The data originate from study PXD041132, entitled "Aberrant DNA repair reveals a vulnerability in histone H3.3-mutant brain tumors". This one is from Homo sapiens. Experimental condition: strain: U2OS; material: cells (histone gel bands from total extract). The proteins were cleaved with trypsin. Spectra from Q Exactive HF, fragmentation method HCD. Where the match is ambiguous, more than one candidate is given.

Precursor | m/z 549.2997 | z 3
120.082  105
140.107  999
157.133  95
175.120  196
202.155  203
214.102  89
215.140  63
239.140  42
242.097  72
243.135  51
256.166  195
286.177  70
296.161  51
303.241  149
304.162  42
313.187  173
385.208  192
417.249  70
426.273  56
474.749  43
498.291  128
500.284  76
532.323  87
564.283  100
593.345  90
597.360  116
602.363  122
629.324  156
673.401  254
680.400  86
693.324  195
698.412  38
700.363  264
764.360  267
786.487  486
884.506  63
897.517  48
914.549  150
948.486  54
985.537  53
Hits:
* AK(+56.03)ELVTK(+56.03)AEM(+15.99)LER (highly likely, 85%)
Modifications: propionylation on K2, propionylation on K7 and oxidation on M10; Formula: C71H124N18O24S; Precursor error: +1.0 ppm; Bond coverage: 11 of 12; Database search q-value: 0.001; Protein match: Melanoma-associated antigen 4 (MAGEA4, P43358); Position in protein: 127-139; Protein's organism: Homo sapiens; Residues the ladder does not order: A1-K2
Interpreted peaks:
120.082  105 ?
140.107  999 ?
157.133  95 ?
175.120  196 y1
202.155  203 ?
214.102  89 ?
215.140  63 ?
239.140  42 b2-NH3
242.097  72 ?
243.135  51 ?
256.166  195 b2
286.177  70 ?
296.161  51 ?
303.241  149 ?
304.162  42 y2
313.187  173 ?
385.208  192 b3
417.249  70 y3
426.273  56 ?
474.749  43 y7++
498.291  128 b4
500.284  76 y4-CH4SO
532.323  87 ?
564.283  100 y4
593.345  90 ?
597.360  116 b5
602.363  122 ?
629.324  156 y5-CH4SO
673.401  254 ?
680.400  86 b6-H2O
693.324  195 y5
698.412  38 b6
700.363  264 y6-CH4SO
764.360  267 y6
786.487  486 ?
884.506  63 ?
897.517  48 ?
914.549  150 ?
948.486  54 y7
985.537  53 y8-CH4SO